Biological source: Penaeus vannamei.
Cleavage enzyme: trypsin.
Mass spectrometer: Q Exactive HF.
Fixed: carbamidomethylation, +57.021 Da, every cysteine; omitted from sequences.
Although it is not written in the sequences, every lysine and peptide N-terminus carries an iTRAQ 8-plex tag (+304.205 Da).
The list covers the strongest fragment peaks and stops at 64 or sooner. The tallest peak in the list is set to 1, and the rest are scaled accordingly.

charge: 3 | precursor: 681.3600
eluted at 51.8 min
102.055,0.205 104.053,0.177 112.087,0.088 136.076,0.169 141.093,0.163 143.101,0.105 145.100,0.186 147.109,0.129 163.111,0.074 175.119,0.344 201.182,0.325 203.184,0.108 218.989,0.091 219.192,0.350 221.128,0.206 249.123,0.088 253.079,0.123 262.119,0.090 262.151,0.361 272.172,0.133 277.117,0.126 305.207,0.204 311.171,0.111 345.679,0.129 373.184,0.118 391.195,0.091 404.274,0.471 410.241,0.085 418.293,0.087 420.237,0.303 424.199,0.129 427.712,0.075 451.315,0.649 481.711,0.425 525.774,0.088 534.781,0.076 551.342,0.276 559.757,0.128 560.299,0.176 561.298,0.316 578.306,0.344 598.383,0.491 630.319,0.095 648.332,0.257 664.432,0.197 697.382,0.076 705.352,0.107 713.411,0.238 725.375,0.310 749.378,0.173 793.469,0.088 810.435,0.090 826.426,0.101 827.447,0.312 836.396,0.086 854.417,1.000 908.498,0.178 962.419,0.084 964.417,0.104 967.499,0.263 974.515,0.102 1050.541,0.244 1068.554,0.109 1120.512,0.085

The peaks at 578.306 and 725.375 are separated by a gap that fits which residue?
The spacing comes out at 147.069. That corresponds to phenylalanine (F), residue mass 147.068.

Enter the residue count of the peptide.
It has 12 residues.

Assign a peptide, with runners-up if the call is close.
DGTFELTFNDFK
Estimated confidence: 99%

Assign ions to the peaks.
102.06 (imm(E)), 420.24 (b1), 451.32 (y1), 560.30 (b3-H2O), 578.31 (b3), 598.38 (y2), 697.38 (a4), 713.41 (y3), 725.38 (b4), 810.44 (y4-NH3), 826.43 (a5), 827.45 (y4), 836.40 (b5-H2O), 854.42 (b5), 967.50 (b6), 974.52 (y5), 1050.54 (b7-H2O), 1068.55 (b7)